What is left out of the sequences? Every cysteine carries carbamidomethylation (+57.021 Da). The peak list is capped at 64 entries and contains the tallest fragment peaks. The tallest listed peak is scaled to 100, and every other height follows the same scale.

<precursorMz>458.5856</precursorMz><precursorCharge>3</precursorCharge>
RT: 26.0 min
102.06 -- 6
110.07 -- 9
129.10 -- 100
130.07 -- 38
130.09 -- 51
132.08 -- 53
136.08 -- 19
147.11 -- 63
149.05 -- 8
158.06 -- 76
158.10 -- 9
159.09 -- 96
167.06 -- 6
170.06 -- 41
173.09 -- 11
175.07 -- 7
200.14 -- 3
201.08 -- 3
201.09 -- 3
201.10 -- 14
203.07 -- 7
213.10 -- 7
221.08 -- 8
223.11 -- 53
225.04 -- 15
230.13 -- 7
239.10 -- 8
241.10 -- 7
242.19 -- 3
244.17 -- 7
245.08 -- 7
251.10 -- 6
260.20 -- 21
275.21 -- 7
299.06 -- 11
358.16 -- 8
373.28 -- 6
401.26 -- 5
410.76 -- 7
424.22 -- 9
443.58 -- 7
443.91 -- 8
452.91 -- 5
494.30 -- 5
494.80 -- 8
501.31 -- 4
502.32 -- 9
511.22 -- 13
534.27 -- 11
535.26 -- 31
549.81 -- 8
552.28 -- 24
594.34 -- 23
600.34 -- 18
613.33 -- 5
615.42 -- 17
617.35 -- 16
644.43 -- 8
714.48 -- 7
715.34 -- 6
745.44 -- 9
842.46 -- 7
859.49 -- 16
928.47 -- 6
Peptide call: WAEKNKDELLK
Probability: 99%
Next best: none in contention
PTMs: none
Bond coverage: 9 of 10
Protein: Polysaccharide deacetylase (CD630_13190, Q18BI3)
Protein positions: 99-109
Taxon: Clostridioides difficile
Measured neutral mass: 1372.735 Da
Stretches of unproven order: A2-E3
Labelled peaks:
102.06 -- 6 Imm-E
110.07 -- 9 ?
129.10 -- 100 y1-H2O
130.07 -- 38 ?
130.09 -- 51 y1-NH3
132.08 -- 53 ?
136.08 -- 19 ?
147.11 -- 63 y1
149.05 -- 8 ?
158.06 -- 76 ?
158.10 -- 9 ?
159.09 -- 96 Imm-W
167.06 -- 6 ?
170.06 -- 41 ?
173.09 -- 11 ?
175.07 -- 7 ?
200.14 -- 3 ?
201.08 -- 3 ?
201.09 -- 3 ?
201.10 -- 14 ?
203.07 -- 7 ?
213.10 -- 7 ?
221.08 -- 8 ?
223.11 -- 53 ?
225.04 -- 15 ?
230.13 -- 7 a2
239.10 -- 8 ?
241.10 -- 7 ?
242.19 -- 3 y2-H2O
244.17 -- 7 ?
245.08 -- 7 ?
251.10 -- 6 ?
260.20 -- 21 y2
275.21 -- 7 ?
299.06 -- 11 ?
358.16 -- 8 ?
373.28 -- 6 y3
401.26 -- 5 ?
410.76 -- 7 ?
424.22 -- 9 ?
443.58 -- 7 ?
443.91 -- 8 ?
452.91 -- 5 precursor-NH3^3+
494.30 -- 5 y8^2+
494.80 -- 8 ?
501.31 -- 4 ?
502.32 -- 9 y4
511.22 -- 13 ?
534.27 -- 11 ?
535.26 -- 31 ?
549.81 -- 8 y9-H2O^2+
552.28 -- 24 ?
594.34 -- 23 y10^2+
600.34 -- 18 ?
613.33 -- 5 ?
615.42 -- 17 ?
617.35 -- 16 y5
644.43 -- 8 ?
714.48 -- 7 ?
715.34 -- 6 ?
745.44 -- 9 y6
842.46 -- 7 y7-NH3
859.49 -- 16 y7
928.47 -- 6 ?

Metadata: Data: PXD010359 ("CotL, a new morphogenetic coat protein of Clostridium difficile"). Sample from Clostridioides difficile 630. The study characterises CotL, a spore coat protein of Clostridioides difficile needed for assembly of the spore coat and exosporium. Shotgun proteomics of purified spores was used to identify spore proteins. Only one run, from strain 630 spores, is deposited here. Sample conditions: strain: 630; material: spores; extract: total spore proteins, urea 8 M. For digestion, trypsin was used. Precursors were fragmented using HCD; instrument: Q Exactive HF.